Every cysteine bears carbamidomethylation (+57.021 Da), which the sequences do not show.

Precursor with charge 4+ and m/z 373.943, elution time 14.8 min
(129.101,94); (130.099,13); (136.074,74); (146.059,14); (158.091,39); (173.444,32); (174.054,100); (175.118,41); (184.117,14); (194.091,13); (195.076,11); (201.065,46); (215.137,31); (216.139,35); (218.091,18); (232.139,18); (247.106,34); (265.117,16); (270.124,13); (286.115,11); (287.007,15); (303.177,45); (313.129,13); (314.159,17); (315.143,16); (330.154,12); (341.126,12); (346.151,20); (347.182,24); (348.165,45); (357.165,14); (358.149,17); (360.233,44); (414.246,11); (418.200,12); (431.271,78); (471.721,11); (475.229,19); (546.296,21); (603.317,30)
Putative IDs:
  LEYKQNNGDAGRK (confidence 0.90)
Mods: none
Elemental formula: C62H101N21O22
Monoisotopic mass: 1491.7430 Da
Share of listed intensity explained: 38%
Bond coverage: 4 of 12
Source protein: Major outer membrane protein (HMPREF0397_1003, D5RCR8)
Residues: 153-165
Protein's organism: Fusobacterium nucleatum
Order taken from the database: L1-N7, G11-K13
Annotated peaks:
129.101 y(1)-H2O
136.074 Imm-Y
215.137 a(2)
216.139 y(4)^2
286.115 internal-NNG
360.233 y(3)
414.246 y(4)-NH3
431.271 y(4)
471.721 y(9)-NH3^2
546.296 y(5)
603.317 y(6)

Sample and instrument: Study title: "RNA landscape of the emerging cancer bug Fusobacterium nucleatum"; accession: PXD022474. Sample organism: Fusobacterium nucleatum subsp. nucleatum ATCC 23726. The study maps the RNA landscape of Fusobacterium nucleatum and tests the regulatory sRNA FoxI by proteomics. Total protein or outer membrane fractions were analysed from bacteria carrying an empty vector, a FoxI overexpression plasmid, or a plasmid expressing the mutant FoxI-3C, with a gel region of interest analysed. The digest was prepared with trypsin. Instrument: Orbitrap Fusion, HCD.